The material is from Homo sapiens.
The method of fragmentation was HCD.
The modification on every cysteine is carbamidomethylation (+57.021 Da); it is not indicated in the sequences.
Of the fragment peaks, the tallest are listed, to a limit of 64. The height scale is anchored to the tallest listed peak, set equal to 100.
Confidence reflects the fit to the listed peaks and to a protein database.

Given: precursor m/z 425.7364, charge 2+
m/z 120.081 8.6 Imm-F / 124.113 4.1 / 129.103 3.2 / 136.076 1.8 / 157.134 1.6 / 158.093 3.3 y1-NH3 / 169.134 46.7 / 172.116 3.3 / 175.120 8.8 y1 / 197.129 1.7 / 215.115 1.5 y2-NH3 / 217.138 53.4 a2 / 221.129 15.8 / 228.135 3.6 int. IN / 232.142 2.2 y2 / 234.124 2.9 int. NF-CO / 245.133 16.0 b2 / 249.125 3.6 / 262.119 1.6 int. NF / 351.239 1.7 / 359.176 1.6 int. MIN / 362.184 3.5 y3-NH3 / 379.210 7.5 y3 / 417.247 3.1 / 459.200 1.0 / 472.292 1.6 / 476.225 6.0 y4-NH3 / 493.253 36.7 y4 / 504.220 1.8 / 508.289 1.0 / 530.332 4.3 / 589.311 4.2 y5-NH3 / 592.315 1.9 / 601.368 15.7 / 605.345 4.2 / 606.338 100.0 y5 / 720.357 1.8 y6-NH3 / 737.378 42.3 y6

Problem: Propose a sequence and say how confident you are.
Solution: IMINFGR
Confidence: 99%

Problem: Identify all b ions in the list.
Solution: b2.